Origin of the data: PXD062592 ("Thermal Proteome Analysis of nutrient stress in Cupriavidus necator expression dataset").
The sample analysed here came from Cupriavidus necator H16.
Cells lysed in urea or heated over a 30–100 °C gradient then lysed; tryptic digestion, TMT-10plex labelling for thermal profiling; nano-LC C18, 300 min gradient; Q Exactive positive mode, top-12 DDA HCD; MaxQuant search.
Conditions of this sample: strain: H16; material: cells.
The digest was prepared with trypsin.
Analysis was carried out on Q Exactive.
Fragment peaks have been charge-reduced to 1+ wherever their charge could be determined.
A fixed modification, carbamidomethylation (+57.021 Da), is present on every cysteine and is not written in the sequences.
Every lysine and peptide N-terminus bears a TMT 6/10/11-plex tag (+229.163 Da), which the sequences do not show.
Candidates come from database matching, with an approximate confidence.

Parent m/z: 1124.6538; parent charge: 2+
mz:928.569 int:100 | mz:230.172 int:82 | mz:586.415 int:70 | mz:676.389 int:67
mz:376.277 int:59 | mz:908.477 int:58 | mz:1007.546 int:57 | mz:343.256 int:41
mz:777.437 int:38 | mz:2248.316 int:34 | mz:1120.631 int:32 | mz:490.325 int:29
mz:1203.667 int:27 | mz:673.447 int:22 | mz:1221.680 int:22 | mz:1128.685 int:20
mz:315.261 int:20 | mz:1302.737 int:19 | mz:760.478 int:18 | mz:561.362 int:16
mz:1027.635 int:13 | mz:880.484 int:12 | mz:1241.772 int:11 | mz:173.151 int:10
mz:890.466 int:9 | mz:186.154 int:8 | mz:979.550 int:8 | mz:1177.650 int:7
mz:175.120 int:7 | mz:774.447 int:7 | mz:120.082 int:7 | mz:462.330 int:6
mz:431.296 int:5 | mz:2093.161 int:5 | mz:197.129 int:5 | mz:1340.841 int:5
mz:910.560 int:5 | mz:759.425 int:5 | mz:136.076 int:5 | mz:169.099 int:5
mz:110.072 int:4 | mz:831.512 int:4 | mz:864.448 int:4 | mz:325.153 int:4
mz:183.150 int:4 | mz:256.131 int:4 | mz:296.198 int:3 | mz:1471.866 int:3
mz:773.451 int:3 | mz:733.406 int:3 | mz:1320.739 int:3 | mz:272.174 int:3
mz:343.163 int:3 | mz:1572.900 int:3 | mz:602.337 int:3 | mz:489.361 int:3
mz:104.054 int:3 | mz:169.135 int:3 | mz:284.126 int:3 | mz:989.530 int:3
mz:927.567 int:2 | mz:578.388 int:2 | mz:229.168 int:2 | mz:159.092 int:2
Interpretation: LFADTMVITVPASSPIK
Conf.: confident, 99%
PTMs: only the fixed ones
Formula: C98[13C]8H176N20[15N]2O28S
Calculated monoisotopic mass: 2247.2954 Da
Precursor mass error: -1.1 ppm
Intensity explained: 90%
Cleavages seen: 16 of 16
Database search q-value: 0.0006
Source protein: Probable extra-cytoplasmic solute receptor,putative component of transport system, tripartite tricarboxylate transport (TTT) family (H16_A3718, Q0K5E7)
Organism: Cupriavidus necator
Neutral mass: 2247.293 Da
Residues whose order the peaks leave open: none
Fragment assignments:
376.277 y1
489.361 y2
586.415 y3
673.447 y4
760.478 y5
831.512 y6
928.569 y7
1027.635 y8
1128.685 y9
1241.772 y10
1340.841 y11
343.256 b1
490.325 b2
561.362 b3
676.389 b4
777.437 b5
908.477 b6
1007.546 b7
1120.631 b8
1221.680 b9
1320.739 b10
910.560 y7-H2O
759.425 b5-H2O
890.466 b6-H2O
989.530 b7-H2O
1203.667 b9-H2O
1302.737 b10-H2O
315.261 a1
462.330 a2
880.484 a6
979.550 a7
2248.316 p
169.099 int. PA
169.135 int. VP-CO
197.129 int. VP
256.131 int. PAS
343.163 int. PASS
104.054 immonium M
120.082 immonium F
230.172 intact tag